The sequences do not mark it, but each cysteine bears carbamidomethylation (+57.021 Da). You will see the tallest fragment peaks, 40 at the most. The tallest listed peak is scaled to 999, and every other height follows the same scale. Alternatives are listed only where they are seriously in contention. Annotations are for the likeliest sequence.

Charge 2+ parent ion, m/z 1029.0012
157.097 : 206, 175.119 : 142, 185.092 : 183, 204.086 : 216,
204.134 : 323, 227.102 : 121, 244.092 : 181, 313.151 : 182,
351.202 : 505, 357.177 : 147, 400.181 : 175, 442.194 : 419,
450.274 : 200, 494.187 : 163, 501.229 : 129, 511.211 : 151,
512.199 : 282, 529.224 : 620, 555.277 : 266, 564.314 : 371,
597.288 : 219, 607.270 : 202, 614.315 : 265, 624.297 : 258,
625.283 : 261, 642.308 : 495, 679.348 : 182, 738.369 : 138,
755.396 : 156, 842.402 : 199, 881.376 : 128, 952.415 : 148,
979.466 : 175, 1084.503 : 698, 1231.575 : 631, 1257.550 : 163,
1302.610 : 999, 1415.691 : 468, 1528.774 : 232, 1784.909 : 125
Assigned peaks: y(2) +GK 204.134 | y(3) +F 351.202 | y(4) +V 450.274 | y(5) +N 564.314 | y(7) +YD 842.402 | y(10) +GGQ 1084.503 | y(11) +F 1231.575 | y(12) +A 1302.610 | y(13) +I 1415.691 | y(14) +L 1528.774 | b(2) +SP 185.092 | b(4) +TN 400.181 | b(5) +E 529.224 | b(6) +L 642.308 | b(7) +I 755.396 | b(5)-18 511.211 | b(5)-17 512.199 | b(6)-18 624.297 | b(6)-17 625.283 | b(7)-17 738.369 | a(2) 157.097 | a(5) 501.229 | a(6) 614.315 | internal-NE 244.092 | internal-PTN 313.151 | internal-NEL 357.177 | internal-PTNE 442.194 | internal-PTNEL 555.277
Ranked matches:
#1 SPTNELIAFGGQYDNVFGK 99%
Formula: C93H137N23O30; Precursor error: -1.1 ppm; Bonds covered: 12 of 18; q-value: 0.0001; Protein: Vitellogenin domain-containing protein (DPMN_085284, A0A9D3YGL5); Protein's organism: Dreissena polymorpha

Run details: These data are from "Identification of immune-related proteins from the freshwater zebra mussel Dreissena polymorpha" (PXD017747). The origin of the sample is Dreissena polymorpha. Digestion of the proteins employed trypsin. The mass spectrometer was Q Exactive HF.